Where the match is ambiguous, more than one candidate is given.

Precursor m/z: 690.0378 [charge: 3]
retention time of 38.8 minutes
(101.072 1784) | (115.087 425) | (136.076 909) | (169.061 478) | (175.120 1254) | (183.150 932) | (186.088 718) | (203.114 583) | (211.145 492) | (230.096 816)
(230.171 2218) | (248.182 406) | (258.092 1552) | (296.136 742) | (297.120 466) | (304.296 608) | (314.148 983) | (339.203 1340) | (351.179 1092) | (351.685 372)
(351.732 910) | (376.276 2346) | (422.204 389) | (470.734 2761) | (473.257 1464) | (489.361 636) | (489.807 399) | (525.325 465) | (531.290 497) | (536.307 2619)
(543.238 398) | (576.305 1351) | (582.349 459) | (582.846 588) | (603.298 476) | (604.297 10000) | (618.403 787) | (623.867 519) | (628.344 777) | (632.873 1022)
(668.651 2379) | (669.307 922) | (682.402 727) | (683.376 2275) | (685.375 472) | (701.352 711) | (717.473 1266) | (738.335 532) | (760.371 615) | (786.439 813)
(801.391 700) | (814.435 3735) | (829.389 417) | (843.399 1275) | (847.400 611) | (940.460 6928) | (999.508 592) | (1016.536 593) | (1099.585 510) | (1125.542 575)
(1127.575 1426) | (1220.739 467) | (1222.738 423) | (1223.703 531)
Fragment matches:
376.28	y1 +K(+229.16)
489.36	y2 +L
618.40	y3 +E
717.47	y4 +V
760.37	b5
847.40	b6 +S
829.39	b6-H2O
101.07	imm. Q
136.08	imm. Y
230.17	cleaved tag
Peptide call: (+229.16)-SQDAESYQNVVELK(+229.16) - highly likely, 90%
PTMs: a TMT 6/10/11-plex tag on the N-terminus and a TMT 6/10/11-plex tag on K14 | Molecular formula: C84[13C]8H148N20[15N]2O31 | Calculated mass: 2067.0890 Da | Explained intensity: 15% | Cleavages seen: 6 of 13 | Source protein: Paternally-expressed gene 3 protein (Peg3, A0A8I5Y6D0) | Protein positions: 178-191 | Species: Rattus norvegicus | Order not fixed by the main ion series: S1-E5, Y7-V10

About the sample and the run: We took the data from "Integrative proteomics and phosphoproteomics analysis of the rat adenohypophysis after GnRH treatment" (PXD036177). Species: Rattus norvegicus. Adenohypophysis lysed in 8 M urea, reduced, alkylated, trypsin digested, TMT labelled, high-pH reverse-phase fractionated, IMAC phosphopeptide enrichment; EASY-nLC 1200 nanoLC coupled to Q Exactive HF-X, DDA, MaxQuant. Sample details: material: adenohypophysis; multiplexed conditions: negative control and GnRH (gonadorelin) treated. The proteins were cleaved with trypsin. These are HCD spectra.